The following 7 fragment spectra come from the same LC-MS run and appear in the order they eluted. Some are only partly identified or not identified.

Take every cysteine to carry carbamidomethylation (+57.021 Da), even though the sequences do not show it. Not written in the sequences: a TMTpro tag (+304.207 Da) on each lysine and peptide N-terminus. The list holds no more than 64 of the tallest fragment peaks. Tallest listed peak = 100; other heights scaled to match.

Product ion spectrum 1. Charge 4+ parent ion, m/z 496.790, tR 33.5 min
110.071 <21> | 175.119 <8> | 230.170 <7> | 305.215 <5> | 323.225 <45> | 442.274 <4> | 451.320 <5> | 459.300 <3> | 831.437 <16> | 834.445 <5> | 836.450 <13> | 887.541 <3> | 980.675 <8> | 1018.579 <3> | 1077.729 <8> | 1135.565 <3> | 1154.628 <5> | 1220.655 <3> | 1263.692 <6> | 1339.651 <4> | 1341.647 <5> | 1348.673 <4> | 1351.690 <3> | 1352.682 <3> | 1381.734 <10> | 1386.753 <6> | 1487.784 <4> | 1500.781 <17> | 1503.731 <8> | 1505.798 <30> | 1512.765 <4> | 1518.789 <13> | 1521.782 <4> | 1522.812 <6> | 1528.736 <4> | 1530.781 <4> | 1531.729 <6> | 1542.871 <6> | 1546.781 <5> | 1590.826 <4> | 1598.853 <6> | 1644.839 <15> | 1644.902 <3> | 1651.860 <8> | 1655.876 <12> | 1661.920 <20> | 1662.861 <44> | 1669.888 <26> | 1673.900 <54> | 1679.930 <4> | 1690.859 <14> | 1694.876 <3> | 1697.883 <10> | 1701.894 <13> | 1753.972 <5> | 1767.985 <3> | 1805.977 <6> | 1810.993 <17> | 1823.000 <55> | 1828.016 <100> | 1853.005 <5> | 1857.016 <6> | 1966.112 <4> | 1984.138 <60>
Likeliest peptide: unassigned

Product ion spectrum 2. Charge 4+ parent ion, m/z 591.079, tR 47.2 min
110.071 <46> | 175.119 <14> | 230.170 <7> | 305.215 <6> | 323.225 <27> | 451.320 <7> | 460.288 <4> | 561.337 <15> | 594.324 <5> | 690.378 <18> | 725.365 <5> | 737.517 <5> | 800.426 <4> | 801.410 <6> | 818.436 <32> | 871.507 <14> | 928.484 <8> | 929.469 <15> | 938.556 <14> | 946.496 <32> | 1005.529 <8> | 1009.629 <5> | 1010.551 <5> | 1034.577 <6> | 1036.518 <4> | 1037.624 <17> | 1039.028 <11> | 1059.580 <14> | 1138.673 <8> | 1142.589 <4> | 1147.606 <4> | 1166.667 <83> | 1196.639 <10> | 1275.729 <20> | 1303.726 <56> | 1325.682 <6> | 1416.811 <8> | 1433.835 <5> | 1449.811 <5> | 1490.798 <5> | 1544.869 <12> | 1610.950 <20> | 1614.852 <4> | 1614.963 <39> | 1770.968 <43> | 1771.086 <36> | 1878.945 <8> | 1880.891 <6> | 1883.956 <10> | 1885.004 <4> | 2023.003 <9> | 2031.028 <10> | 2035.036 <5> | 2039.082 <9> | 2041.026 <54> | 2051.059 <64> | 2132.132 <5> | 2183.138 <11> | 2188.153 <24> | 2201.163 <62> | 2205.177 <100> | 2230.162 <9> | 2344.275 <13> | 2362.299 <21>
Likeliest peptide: unassigned

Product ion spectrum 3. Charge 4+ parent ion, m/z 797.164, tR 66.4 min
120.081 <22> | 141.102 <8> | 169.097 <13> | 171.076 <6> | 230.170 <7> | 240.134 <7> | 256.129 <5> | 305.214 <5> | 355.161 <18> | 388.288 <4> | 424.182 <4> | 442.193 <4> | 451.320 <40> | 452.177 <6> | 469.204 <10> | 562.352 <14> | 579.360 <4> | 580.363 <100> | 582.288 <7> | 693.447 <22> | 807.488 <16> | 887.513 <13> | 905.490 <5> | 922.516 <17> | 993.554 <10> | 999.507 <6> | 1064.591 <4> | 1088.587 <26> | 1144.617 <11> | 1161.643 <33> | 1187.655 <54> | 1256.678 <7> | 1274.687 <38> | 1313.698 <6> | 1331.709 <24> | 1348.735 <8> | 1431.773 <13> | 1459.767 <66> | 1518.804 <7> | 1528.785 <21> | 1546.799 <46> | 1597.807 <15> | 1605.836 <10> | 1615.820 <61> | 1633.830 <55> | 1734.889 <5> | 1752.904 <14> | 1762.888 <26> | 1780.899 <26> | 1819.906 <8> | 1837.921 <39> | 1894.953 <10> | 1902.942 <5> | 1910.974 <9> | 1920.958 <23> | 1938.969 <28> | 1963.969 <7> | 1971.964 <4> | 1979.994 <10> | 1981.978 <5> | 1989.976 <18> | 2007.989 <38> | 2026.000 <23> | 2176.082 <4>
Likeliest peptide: unassigned

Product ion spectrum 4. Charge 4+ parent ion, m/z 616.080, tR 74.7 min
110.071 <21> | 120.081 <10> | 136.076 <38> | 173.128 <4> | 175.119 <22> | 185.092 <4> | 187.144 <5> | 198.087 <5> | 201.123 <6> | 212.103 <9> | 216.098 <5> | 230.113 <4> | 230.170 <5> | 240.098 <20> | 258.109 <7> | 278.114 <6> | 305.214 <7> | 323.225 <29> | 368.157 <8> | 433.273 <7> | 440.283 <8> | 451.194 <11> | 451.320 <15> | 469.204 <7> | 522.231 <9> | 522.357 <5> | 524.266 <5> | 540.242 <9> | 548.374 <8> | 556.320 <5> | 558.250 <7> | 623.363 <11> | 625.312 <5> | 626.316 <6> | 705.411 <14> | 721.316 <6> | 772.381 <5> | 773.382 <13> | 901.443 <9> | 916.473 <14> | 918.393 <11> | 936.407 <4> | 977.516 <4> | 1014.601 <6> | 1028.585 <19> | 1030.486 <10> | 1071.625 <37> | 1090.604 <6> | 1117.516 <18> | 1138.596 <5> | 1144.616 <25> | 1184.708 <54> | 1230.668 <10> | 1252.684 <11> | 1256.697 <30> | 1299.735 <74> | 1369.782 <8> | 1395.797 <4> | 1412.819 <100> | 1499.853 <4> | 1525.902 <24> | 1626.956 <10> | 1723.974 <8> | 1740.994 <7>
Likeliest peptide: no reliable match

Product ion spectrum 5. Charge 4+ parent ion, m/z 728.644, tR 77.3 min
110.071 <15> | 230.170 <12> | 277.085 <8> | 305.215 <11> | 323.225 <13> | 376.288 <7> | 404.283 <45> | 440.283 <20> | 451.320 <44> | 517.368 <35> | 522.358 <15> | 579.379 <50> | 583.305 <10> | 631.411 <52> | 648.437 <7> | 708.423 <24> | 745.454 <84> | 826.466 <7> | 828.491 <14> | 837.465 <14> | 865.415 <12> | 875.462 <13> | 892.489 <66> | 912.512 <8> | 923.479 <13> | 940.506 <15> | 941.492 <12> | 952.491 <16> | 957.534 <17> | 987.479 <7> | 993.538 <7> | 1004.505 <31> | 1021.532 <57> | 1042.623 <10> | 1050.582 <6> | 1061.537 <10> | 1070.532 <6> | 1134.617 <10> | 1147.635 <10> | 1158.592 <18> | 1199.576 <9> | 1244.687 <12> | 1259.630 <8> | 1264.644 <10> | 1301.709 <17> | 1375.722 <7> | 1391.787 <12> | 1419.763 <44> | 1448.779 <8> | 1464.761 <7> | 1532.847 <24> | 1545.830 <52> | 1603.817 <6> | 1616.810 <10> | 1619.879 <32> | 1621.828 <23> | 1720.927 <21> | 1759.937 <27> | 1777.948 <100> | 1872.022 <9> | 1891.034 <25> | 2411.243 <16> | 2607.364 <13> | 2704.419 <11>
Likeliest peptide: no peptide assigned

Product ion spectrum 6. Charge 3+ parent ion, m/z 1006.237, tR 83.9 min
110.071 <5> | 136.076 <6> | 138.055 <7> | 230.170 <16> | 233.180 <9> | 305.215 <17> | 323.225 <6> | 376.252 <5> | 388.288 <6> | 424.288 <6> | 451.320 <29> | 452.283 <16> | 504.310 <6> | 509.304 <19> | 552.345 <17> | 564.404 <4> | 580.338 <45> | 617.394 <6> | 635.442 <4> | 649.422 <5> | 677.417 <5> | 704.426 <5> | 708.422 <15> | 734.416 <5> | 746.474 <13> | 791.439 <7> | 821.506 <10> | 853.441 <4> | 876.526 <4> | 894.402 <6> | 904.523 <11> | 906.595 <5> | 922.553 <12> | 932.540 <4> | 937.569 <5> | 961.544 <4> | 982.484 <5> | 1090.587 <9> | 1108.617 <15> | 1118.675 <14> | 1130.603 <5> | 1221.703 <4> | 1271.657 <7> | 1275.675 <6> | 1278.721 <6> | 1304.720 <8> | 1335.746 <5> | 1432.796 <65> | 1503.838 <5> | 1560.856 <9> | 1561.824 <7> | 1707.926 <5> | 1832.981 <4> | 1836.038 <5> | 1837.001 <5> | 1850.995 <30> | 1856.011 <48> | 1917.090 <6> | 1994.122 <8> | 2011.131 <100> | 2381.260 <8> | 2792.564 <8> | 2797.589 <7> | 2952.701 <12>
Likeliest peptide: unidentified

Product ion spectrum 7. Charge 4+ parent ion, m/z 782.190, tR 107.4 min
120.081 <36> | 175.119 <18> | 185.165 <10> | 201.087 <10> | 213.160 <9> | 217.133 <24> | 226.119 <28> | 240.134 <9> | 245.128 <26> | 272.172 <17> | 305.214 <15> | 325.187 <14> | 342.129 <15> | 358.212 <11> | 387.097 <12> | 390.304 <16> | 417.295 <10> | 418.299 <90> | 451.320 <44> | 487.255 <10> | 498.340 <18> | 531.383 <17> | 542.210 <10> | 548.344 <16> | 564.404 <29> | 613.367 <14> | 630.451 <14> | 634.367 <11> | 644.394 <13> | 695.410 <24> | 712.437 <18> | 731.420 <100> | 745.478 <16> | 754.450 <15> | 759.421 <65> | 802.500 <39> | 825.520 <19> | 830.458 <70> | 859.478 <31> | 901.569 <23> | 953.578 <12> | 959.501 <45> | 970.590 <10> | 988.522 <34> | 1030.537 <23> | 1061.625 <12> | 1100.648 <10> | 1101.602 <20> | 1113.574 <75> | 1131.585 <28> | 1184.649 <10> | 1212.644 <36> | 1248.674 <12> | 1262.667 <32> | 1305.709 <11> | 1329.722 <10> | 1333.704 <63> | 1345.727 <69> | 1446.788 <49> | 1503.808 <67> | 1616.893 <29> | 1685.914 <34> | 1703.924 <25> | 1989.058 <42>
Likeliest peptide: unidentified
Seems to contain ions of: IPEDAEATVVLVGSVPFLEQPAAAFVR, charge 4, m/z 783.18; its peaks: y1 175.119, y6 634.367, b3 644.394, y7 731.420, b4 759.421, b5 830.458, y8 859.478, b6 959.501, y9 988.522, b7 1030.537, y10 1101.602, b8 1131.585, y11 1248.674, b10 1329.722, y12 1345.727

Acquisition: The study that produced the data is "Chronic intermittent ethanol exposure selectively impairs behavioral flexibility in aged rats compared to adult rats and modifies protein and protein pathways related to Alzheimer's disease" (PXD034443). The biological source of the sample is Rattus norvegicus. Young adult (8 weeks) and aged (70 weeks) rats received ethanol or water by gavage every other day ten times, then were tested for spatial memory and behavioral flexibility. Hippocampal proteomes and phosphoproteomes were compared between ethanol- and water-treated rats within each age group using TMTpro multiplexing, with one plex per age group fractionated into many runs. Conditions of this sample: material: hippocampus; time: young adult (8 weeks old at start); tmt mix: ethanol gavage and water gavage rats; fraction: 5. The digesting enzyme was trypsin. Data were collected on Q Exactive HF.